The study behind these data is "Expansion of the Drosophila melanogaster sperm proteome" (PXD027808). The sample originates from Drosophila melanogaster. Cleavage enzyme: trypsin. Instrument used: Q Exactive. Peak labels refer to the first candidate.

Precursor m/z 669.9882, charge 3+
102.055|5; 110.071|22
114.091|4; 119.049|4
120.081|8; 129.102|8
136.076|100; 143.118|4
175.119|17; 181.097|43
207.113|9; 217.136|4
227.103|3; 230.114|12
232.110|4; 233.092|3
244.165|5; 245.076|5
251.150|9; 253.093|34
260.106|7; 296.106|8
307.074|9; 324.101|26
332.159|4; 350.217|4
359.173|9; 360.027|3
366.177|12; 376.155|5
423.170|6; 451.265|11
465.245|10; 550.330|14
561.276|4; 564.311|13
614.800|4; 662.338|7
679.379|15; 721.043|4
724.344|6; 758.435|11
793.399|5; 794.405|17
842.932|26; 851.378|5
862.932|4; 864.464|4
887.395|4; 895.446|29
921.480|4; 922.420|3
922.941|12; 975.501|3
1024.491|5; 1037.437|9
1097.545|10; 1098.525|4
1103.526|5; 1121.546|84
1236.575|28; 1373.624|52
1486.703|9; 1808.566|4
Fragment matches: 102.055 imm. E | 110.071 imm. H | 136.076 imm. Y | 175.119 y1 | 227.103 int(PE) | 232.110 int(C(cam)V-CO) | 245.076 int(DE) | 251.150 int(IH) | 253.093 int(HD) | 260.106 int(C(cam)V) | 296.106 a2 | 324.101 b2 | 350.217 int(VIH) | 359.173 int(C(cam)VV) | 366.177 int(IHD) | 423.170 b3 | 451.265 y3 | 465.245 int(VIHD) | 550.330 y4 | 561.276 y9++ | 662.338 y5-NH3 | 679.379 y5 | 793.399 y13++ | 794.405 y6 | 842.932 y14++ | 887.395 b7 | 895.446 y7 | 922.941 y15++ | 1024.491 y8 | 1103.526 y9-H2O | 1121.546 y9 | 1236.575 y10 | 1373.624 y11 | 1486.703 y12
Top hit: YC(cam)VVIHDPETDEVYIR, 0.99
Molecular formula: C89H134N22O29S | Error: +1.0 ppm | Explained intensity: 74% | Bonds covered: 14 of 15 | Neutral mass: 2006.943 Da | Order taken from the database: Y14-I15